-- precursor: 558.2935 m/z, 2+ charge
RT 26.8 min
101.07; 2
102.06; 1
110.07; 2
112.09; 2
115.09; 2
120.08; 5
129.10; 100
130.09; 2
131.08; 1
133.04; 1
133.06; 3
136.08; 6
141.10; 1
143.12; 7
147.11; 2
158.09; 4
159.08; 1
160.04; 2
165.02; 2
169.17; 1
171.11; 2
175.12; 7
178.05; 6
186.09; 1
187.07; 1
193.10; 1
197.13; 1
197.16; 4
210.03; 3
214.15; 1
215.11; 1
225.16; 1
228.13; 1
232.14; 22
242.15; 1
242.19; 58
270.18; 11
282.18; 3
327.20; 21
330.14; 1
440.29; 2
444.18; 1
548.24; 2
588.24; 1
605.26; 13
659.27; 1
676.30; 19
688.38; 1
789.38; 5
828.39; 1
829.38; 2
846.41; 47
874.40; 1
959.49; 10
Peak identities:
175.12 y1 +R
232.14 y2 +G
548.24 y5 +SND
605.26 y6 +G
676.30 y7 +A
789.38 y8 +L
846.41 y9 +G
959.49 y10 +L
270.18 b2 +(+57.02)-VL
327.20 b3 +G
440.29 b4 +L
158.09 y1-NH3
215.11 y2-NH3
330.14 y3-NH3
444.18 y4-NH3
588.24 y6-NH3
659.27 y7-NH3
828.39 y9-H2O
829.38 y9-NH3
129.10 a1
242.19 a2
143.12 int(LG-CO)
171.11 int(LG)
242.15 int(GLA)
112.09 immonium R-NH3
Likeliest peptide: (+57.02)-VLGLAGSNDGR
Match confidence: 0.85
PTMs: carbamidomethylation on the N-terminus
Elemental formula: C45H78N16O17
Intensity explained: 84%
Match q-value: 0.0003
Precursor neutral mass: 1114.572 Da
Order not shown by the fragments: S7-D9

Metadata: Derived from Macrostomum lignano. The sample: strain: DV1; material: adhesive footprints. The peptides result from digestion with trypsin. Spectra were acquired by HCD fragmentation; the instrument was Q Exactive.